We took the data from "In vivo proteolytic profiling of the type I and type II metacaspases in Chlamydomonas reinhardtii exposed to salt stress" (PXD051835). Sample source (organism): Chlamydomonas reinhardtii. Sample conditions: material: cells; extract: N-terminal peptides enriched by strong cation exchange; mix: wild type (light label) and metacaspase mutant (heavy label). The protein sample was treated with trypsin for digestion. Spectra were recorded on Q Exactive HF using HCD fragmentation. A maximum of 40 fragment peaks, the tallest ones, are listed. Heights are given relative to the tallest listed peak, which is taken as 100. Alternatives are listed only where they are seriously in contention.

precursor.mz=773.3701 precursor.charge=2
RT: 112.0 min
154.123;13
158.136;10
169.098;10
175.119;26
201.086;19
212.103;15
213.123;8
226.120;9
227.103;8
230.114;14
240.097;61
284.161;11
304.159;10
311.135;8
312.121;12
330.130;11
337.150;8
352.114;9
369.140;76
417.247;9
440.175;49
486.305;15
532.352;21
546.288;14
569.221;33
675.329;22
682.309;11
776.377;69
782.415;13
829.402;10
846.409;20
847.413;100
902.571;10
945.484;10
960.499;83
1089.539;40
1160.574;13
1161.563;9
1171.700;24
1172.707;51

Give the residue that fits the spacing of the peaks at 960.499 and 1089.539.
A gap of 129.040 fits glutamate (E), residue mass 129.043.

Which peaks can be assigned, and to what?
175.119  y1
201.086  EA internal
240.097  b2-NH3
304.159  y2
312.121  EAE-H2O internal
330.130  EAE internal
369.140  b3-NH3
417.247  y3
440.175  b4-NH3
546.288  y4
569.221  b5-NH3
675.329  y5
682.309  b6-NH3
776.377  y6
829.402  y7-H2O
847.413  y7
960.499  y8
1089.539  y9
1160.574  y10

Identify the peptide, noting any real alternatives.
QQEAELATEELER
Match probability: 99%

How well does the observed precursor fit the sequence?
m/z (calc) = 773.3732; error = -4.0 ppm.